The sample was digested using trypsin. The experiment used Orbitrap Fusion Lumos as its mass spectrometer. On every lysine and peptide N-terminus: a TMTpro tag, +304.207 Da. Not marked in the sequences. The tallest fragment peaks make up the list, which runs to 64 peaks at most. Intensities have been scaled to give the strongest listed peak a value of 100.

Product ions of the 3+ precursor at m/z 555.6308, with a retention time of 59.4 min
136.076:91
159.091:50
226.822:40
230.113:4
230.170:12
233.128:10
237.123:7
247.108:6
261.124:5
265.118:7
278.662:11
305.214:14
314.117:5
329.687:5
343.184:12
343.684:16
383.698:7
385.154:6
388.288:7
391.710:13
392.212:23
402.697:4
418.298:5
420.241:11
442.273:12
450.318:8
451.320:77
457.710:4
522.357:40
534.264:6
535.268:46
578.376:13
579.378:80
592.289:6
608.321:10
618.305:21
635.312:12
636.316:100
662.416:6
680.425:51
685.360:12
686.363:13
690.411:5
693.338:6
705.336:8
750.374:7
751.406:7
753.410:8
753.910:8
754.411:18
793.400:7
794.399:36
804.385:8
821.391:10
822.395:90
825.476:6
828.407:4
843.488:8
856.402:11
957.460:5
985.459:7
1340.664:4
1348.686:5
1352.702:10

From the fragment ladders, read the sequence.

With m/z 555.6308 and charge 3+, the precursor has a neutral mass of 1663.871 Da.

y ladder (C-terminus first), start = water + proton (19.018):
y1 451.320: +432.302 = K(+304.21)
y2 522.357: +71.037 = A
y3 579.378: +57.021 = G
y4 680.425: +101.047 = T
y5 843.488: +163.063 = Y
The gap from the last y ion to the whole peptide (MH+) is 821.39, which corresponds to a stretch that the mass alone does not identify

In the b series, reading runs from the N-terminus and begins at a proton (1.007):
b1 420.241: +419.234 = D with the terminal +304.21
b2 535.268: +115.027 = perhaps D
b3 636.316: +101.048 = T
b4 822.395: +186.079 = W
b5 985.459: +163.064 = Y

These steps get as far as D[gap 115.027]TWYTGAK, leaving the gaps open.

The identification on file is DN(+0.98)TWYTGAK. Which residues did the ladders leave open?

N(+0.98) weighs 115.027, for the gap of 115.027.
Its calculated mass is 1663.870 Da, and the precursor gives 1663.871.

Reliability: 99%
Annotation: 136.076 Y immonium; 159.091 W immonium; 230.113 TGA internal; 237.123 YT-CO internal; 247.108 YT-H2O internal; 265.118 YT internal; 305.214 tag ion; 420.241 b1+; 451.320 y1+; 522.357 y2+; 535.268 b2+; 579.378 y3+; 608.321 a3+; 618.305 b3-H2O+; 636.316 b3+; 662.416 y4-H2O+; 680.425 y4+; 794.399 a4+; 804.385 b4-H2O+; 822.395 b4+; 825.476 y5-H2O+; 843.488 y5+; 957.460 a5+; 985.459 b5+